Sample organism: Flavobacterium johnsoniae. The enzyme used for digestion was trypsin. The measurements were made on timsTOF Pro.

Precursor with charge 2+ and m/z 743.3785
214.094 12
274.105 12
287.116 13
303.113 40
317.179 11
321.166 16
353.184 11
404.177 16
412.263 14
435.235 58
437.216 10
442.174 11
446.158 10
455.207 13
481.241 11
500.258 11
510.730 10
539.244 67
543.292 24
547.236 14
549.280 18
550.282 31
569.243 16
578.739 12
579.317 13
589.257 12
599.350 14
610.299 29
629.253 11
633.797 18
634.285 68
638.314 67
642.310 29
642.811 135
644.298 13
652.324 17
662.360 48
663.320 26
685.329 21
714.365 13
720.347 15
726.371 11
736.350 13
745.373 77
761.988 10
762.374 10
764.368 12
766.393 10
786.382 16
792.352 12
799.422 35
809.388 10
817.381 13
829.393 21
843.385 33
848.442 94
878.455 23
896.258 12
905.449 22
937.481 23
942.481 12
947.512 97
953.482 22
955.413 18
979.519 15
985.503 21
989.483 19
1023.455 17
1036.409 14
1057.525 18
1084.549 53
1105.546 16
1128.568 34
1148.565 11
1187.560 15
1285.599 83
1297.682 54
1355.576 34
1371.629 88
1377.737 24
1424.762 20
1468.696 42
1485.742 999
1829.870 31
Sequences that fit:
- GMNVHVWLNPYR (0.99)
Calculated mass: 1484.7347 Da | Mass error: +5.2 ppm | Bond coverage: 8 of 11 | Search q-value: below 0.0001 | Order not shown by the fragments: G1-M2, V4-H5, Y11-R12
Peak assignments:
y3: 435.24
y4: 549.28
y5: 662.36
y6: 848.44
y7: 947.51
y10: 1297.68
b3: 303.11
b5: 539.24
b6: 638.31
b8: 937.48
b10: 1148.57
b7-NH3²⁺: 404.18
p: 1485.74